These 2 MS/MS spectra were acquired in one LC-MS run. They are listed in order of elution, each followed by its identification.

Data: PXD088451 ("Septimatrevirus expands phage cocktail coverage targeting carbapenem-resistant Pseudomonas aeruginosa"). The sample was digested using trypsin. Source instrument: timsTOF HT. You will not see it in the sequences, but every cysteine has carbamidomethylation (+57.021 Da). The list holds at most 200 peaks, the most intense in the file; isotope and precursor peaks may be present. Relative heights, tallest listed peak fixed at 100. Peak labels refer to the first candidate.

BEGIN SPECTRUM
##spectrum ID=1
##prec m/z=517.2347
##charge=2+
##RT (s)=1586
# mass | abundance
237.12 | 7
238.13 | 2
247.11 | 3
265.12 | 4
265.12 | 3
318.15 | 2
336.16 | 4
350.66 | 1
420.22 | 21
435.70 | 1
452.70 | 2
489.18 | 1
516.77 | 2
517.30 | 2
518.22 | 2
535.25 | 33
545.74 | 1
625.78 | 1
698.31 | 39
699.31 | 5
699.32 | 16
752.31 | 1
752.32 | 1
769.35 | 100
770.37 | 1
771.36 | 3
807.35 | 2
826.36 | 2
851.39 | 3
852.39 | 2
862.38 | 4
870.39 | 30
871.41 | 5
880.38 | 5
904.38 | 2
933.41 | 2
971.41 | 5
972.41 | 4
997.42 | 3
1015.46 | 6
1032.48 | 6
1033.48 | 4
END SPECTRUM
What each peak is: 420.22 [y4] | 535.25 [y5] | 698.31 [y6] | 769.35 [y7] | 870.39 [y8] | 435.70 [y8++] | 265.12 [b2] | 336.16 [b3] | 752.32 [y7-NH3] | 247.11 [b2-H2O] | 318.15 [b3-H2O] | 237.12 [a2] | 699.31 [y6 isotope] | 699.32 [y6 isotope]
Proposed peptide: YTAYDGSTR [near certain, 99%]
Share of listed intensity explained: 77%
Precursor neutral mass: 1032.455 Da

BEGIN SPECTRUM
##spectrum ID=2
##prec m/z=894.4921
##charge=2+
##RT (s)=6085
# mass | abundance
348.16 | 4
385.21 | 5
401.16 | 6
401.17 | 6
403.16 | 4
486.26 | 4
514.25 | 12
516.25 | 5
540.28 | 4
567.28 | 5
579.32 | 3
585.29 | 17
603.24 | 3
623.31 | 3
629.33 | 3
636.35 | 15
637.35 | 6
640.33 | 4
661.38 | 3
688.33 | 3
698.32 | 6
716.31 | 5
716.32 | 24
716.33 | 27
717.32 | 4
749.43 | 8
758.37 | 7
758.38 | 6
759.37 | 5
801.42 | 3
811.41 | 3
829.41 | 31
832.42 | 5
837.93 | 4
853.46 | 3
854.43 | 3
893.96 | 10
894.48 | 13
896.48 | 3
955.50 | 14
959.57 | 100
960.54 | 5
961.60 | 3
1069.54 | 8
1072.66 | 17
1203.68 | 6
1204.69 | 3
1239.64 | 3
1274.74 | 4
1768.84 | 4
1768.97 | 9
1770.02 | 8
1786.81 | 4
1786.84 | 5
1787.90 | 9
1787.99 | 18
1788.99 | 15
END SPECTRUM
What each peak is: 579.32 [y4] | 636.35 [y5] | 749.43 [y6] | 959.57 [y8] | 1072.66 [y9] | 1203.68 [y10] | 1274.74 [y11] | 385.21 [b4] | 514.25 [b5] | 585.29 [b6] | 716.33 [b7] | 829.41 [b8] | 567.28 [b6-H2O] | 698.32 [b7-H2O] | 811.41 [b8-H2O] | 486.26 [a5] | 688.33 [a7] | 801.42 [a8] | 403.16 [internal-AEAM] | 1204.69 [y10 isotope]
Proposed peptide: EAIAEAMIPLIGQLYR [near certain, 99%]
Share of listed intensity explained: 53%
Precursor neutral mass: 1786.970 Da